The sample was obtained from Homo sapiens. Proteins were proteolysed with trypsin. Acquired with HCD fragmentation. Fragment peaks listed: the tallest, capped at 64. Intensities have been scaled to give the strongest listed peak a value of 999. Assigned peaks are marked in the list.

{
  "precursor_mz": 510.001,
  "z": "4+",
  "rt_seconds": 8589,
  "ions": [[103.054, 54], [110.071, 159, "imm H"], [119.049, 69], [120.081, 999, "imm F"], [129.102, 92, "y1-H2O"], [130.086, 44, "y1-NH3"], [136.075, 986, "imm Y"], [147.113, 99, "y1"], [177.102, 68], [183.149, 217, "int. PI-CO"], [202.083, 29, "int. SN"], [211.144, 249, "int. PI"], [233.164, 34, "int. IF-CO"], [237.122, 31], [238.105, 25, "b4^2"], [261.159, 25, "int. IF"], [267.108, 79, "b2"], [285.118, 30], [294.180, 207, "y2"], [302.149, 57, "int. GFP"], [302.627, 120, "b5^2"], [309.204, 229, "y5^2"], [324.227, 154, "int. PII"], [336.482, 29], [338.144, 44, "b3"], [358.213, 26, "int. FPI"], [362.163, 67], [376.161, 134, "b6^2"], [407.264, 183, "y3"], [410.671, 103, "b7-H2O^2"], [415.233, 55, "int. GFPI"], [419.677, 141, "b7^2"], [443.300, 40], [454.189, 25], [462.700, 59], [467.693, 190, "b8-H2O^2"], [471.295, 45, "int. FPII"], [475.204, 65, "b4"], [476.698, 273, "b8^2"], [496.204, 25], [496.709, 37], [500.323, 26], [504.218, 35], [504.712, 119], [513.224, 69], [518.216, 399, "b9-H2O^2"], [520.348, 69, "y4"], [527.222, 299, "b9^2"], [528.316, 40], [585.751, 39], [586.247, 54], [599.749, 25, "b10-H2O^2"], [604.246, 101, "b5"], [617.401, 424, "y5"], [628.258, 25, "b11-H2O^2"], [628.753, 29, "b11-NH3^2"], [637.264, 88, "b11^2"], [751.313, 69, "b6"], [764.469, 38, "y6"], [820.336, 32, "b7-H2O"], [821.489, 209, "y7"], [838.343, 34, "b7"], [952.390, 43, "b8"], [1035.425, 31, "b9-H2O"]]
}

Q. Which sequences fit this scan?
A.
1. HEAHEFSNTYGFPIIFK (confidence 99%)

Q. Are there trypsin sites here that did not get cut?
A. Missed cleavages: none.

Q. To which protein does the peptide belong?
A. Pyruvate carboxylase, mitochondrial (PC, P11498), residues 178 to 194.

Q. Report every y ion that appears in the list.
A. y1, y2, y3, y4, y5, y6 and y7.